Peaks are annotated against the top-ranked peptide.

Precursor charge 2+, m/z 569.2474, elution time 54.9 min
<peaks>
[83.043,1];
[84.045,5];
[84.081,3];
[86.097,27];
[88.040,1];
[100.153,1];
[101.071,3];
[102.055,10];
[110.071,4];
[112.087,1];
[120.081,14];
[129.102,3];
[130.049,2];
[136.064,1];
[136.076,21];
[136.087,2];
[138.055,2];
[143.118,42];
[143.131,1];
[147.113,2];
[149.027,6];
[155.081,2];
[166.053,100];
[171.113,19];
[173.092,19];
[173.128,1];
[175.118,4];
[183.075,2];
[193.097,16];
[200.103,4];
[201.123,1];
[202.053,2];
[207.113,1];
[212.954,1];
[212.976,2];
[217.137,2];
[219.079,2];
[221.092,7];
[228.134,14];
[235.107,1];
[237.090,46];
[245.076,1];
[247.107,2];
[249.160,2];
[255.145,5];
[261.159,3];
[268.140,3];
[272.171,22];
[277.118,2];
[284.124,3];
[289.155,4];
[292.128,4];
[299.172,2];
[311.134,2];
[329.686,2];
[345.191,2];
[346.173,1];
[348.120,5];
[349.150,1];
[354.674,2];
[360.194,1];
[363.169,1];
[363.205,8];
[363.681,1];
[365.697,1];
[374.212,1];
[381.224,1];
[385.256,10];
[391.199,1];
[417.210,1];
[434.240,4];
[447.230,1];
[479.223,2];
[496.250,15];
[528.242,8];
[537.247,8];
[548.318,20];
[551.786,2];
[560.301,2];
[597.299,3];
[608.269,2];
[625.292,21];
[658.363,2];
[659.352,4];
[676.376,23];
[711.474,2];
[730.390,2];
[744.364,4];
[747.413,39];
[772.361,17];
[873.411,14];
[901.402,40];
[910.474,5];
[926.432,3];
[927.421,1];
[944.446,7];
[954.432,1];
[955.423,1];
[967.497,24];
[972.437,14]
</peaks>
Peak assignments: 166.053 = y1 +M(+15.99); 237.090 = y2 +A; 268.140 = b2 +(-17.03)-QR; 381.224 = b3 +I; 496.250 = b4 +D; 625.292 = b5 +E; 772.361 = b6 +F; 901.402 = b7 +E; 972.437 = b8 +A; 173.092 = y2-CH4SO; 219.079 = y2-H2O; 348.120 = y3-H2O; 479.223 = b4-NH3; 608.269 = b5-NH3; 954.432 = b8-H2O; 84.045 = a1; 597.299 = a5; 744.364 = a6; 873.411 = a7; 944.446 = a8; 537.247 = precursor-CH4SO(2+); 86.097 = imm(L/I); 88.040 = imm(D); 101.071 = imm(Q); 102.055 = imm(E); 112.087 = imm(R-NH3); 120.081 = imm(F)
Best hit: (-17.03)-QRIDEFEAM(+15.99) (confidence 0.99)
PTMs: cyclisation to pyroglutamate on the N-terminus and oxidation on M9
Elemental formula: C48H72N12O18S
Theoretical neutral mass: 1136.4808 Da
Error: -0.5 ppm
Neutral mass: 1136.480 Da
Likely also present: GLGYAQYLPR/2 at m/z 569.31, with 171.113 = b2; 175.118 = y1; 228.134 = b3; 272.171 = y2; 385.256 = y3; 391.199 = b4; 548.318 = y4; 676.376 = y5; 747.413 = y6; 910.474 = y7; 967.497 = y8

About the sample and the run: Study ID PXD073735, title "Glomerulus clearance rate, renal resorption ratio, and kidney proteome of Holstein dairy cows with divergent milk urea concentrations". This one is from Bos taurus. Recorded for this sample: strain: German Holstein; material: kidney cortex and medulla; medium: total mixed ration, 15% crude protein. The peptides result from digestion with trypsin. Instrument used: Q Exactive HF.